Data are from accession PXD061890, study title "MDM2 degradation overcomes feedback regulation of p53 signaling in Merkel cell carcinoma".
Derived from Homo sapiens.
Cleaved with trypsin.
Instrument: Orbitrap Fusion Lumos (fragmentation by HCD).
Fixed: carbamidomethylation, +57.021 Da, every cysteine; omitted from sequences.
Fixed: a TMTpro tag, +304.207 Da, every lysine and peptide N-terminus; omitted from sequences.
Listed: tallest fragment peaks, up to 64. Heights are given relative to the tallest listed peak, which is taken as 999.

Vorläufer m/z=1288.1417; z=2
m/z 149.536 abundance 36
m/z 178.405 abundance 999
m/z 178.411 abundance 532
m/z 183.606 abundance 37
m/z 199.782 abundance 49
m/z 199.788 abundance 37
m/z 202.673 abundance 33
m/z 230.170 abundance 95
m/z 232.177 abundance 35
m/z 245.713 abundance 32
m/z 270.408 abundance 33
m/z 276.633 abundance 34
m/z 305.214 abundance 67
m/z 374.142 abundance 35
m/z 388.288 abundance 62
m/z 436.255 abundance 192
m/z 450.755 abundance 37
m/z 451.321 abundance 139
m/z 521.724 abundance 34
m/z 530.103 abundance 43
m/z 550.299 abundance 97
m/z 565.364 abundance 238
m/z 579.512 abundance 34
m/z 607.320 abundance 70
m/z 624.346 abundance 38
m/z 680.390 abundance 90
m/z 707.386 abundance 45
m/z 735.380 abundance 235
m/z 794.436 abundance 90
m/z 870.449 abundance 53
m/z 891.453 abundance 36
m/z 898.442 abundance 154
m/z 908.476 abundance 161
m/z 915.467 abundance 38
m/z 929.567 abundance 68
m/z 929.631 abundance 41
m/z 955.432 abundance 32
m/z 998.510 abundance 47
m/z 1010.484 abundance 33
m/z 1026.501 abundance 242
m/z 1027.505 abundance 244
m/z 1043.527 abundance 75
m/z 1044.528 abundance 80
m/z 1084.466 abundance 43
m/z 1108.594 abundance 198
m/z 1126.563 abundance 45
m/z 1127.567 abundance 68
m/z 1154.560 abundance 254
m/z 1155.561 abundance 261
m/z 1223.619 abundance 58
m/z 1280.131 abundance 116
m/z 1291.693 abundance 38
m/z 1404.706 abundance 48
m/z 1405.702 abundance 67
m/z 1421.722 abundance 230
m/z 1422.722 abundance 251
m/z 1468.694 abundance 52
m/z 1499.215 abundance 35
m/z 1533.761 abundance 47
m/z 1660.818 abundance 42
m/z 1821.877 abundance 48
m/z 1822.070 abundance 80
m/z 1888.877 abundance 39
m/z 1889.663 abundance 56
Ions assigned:
m/z 451.321: y1
m/z 565.364: y2
m/z 680.390: y3
m/z 794.436: y4
m/z 908.476: y5
m/z 1108.594: y7
m/z 1223.619: y8
m/z 1421.722: y10
m/z 436.255: b1
m/z 550.299: b2
m/z 607.320: b3
m/z 735.380: b4
m/z 898.442: b5
m/z 1026.501: b6
m/z 1154.560: b7
m/z 891.453: y5-NH3
m/z 1404.706: y10-NH3
m/z 1660.818: y12-NH3
m/z 707.386: a4
m/z 870.449: a5
m/z 998.510: a6
m/z 1126.563: a7
m/z 305.214: intact tag
m/z 1027.505: b6 M+1
m/z 1155.561: b7 M+1
m/z 1405.702: y10-NH3 M+1
m/z 1422.722: y10 M+1
Proposed peptides:
- MNGQYQQPTDSLNNDNK - very high, 99%
Formula: C95[13C]14H173N27[15N]4O38S
Calculated monoisotopic mass: 2574.2630 Da
Matched intensity: 53%
From protein: Ubiquitin carboxyl-terminal hydrolase 22 (USP22, Q9UPT9)
Taxon: Homo sapiens
Measured neutral mass: 2574.269 Da
Residues whose order the peaks leave open: P8-T9, S11-L12